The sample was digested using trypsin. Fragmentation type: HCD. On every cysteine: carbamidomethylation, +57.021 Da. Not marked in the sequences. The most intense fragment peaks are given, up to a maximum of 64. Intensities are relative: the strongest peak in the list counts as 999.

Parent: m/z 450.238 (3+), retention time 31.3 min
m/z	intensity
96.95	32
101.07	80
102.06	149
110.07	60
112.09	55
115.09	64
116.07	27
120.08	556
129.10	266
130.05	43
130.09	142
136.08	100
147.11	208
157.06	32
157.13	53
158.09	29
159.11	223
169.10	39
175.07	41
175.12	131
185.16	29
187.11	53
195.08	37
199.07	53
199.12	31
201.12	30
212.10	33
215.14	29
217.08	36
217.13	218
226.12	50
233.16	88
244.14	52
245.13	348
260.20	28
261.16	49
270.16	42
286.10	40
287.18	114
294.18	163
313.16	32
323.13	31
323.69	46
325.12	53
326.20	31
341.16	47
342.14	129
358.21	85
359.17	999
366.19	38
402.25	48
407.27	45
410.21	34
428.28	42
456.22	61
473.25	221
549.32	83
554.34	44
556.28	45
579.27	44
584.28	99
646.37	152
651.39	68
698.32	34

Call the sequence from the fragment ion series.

The precursor has m/z 450.238 and charge 3+, which gives a neutral mass of 1347.692 Da.

In the y series, reading runs from the C-terminus and begins at water plus a proton (19.018):
y1 147.11: +128.09 = K
y2 294.18: +147.07 = F
y3 407.27: +113.09 = L/I
y4 554.34: +147.07 = F
y5 651.39: +97.05 = P
MH+ - last y ion: 697.31 = a gap of unknown composition

Beginning at a proton (1.007), read the b ions from the N-terminus:
b2 244.14: +243.13 = maybe D + K, or R + S; order not shown
b3 359.17: +115.03 = D
b4 456.22: +97.05 = P
b5 584.28: +128.06 = Q
b6 698.32: +114.04 = N

That gives <243.13>DPQNPFLFK; these steps do not settle the rest. Any L could be I.

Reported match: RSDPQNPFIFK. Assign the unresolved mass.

- RS: calculated 243.133, observed 243.13
Total: 1347.694 Da calculated, 1347.692 Da from the precursor.

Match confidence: firm, 99%
Labelled peaks:
imm. Q: 101.07
imm. R-NH3: 112.09
imm. F: 120.08
y1-H2O: 129.10
y1-NH3: 130.09
y1: 147.11
internal-NP: 212.10
internal-PF-CO: 217.13
internal-PQ: 226.12
internal-FI-CO: 233.16
b2: 244.14
internal-PF: 245.13
internal-FI: 261.16
y2: 294.18
y5²⁺: 326.20
b3-H2O: 341.16
b3-NH3: 342.14
internal-PFI: 358.21
b3: 359.17
y3: 407.27
b4: 456.22
y4: 554.34
a5: 556.28
b5: 584.28
y5: 651.39
b6: 698.32